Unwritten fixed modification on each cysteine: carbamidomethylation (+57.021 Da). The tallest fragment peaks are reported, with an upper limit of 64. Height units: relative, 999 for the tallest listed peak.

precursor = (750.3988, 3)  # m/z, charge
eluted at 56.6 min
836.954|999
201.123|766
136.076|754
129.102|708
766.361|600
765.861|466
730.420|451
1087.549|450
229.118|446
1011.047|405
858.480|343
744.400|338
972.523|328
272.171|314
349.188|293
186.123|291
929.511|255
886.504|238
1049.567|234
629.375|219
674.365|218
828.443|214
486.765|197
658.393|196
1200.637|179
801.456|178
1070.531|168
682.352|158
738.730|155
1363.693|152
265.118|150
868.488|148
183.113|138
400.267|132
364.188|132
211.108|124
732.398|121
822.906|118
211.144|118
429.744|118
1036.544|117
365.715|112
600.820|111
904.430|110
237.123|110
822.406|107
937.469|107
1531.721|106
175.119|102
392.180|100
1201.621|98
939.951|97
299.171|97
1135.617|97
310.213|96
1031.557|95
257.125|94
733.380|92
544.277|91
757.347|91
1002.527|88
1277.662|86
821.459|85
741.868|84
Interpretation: EVYGKPLVYLDNGATTQKPR
Estimated probability: 0.90
Modified residues: none | Monoisotopic mass: 2248.1852 Da | Bond coverage: 14 of 19 | Neutral mass: 2248.175 Da | Order not fixed by the main ion series: E1-V2, G4-K5, P6-V8, T16-Q17
Peak annotations:
| m/z | ion |
|---|---|
| 175.12 | y1 |
| 272.17 | y2 |
| 400.27 | y3 |
| 629.38 | y5 |
| 730.42 | y6 |
| 365.72 | y6²⁺ |
| 801.46 | y7 |
| 858.48 | y8 |
| 429.74 | y8²⁺ |
| 972.52 | y9 |
| 486.77 | y9²⁺ |
| 1087.55 | y10 |
| 544.28 | y10²⁺ |
| 1200.64 | y11 |
| 600.82 | y11²⁺ |
| 1363.69 | y12 |
| 682.35 | y12²⁺ |
| 836.95 | y15²⁺ |
| 929.51 | y17²⁺ |
| 1011.05 | y18²⁺ |
| 674.37 | y18³⁺ |
| 229.12 | b2 |
| 392.18 | b3 |
| 886.50 | b8 |
| 1049.57 | b9 |
| 1070.53 | y10-NH3 |
| 828.44 | y15-NH3²⁺ |
| 1002.53 | y18-NH3²⁺ |
| 211.11 | b2-H2O |
| 868.49 | b8-H2O |
| 1031.56 | b9-H2O |
| 201.12 | a2 |
| 364.19 | a3 |
| 744.40 | parent-H2O³⁺ |
| 186.12 | internal-GK |
| 211.14 | internal-PL |
| 310.21 | internal-PLV |
| 349.19 | internal-YGK |
| 136.08 | imm Y |

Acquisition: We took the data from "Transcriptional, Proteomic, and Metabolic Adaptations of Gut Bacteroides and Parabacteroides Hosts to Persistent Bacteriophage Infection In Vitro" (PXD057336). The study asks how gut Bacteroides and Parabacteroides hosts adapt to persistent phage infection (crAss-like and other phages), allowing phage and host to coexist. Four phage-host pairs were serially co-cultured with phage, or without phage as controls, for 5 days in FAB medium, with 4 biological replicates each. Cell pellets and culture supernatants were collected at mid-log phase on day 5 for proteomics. Peptides were generated by digestion with trypsin. Fragmentation: HCD; instrument: Orbitrap Exploris 480.